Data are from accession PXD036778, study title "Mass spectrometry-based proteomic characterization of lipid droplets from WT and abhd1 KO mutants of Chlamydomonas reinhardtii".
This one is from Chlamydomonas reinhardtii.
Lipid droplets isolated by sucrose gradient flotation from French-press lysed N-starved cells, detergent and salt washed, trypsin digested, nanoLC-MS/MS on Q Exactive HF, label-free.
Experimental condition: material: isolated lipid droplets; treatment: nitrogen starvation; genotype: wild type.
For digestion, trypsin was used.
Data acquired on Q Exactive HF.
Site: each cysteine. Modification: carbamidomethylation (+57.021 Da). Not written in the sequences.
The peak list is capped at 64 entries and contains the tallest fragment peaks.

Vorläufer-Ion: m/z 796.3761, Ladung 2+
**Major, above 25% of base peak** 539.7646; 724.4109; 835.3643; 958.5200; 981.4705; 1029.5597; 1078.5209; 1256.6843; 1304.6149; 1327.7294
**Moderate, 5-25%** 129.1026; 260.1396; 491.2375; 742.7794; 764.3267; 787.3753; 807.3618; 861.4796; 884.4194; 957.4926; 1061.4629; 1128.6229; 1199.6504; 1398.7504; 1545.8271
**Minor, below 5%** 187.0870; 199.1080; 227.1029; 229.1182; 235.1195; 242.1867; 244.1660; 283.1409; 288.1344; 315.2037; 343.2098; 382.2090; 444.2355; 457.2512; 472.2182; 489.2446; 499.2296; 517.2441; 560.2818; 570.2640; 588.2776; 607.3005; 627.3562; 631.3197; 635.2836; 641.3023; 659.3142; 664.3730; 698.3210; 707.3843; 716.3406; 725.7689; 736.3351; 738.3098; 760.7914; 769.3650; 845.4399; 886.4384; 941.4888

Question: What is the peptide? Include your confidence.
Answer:
1. TWPEPPNYYEAPK (very strong, 99%)

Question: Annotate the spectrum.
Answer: {"129.1026": "y1-H2O", "244.1660": "y2", "260.1396": "a2", "288.1344": "b2", "315.2037": "y3", "472.2182": "int(PPNY)", "491.2375": "y8^2+", "539.7646": "y9^2+", "635.2836": "int(PPNYY)", "738.3098": "int(PNYYEA)", "764.3267": "int(PPNYYE)", "787.3753": "p-H2O^2+", "884.4194": "y7", "981.4705": "y8", "1078.5209": "y9", "1304.6149": "y11"}

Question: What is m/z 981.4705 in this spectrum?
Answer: The peak at m/z 981.4705 belongs to y8, i.e. the last 8 residues (PNYYEAPK), charge 1+.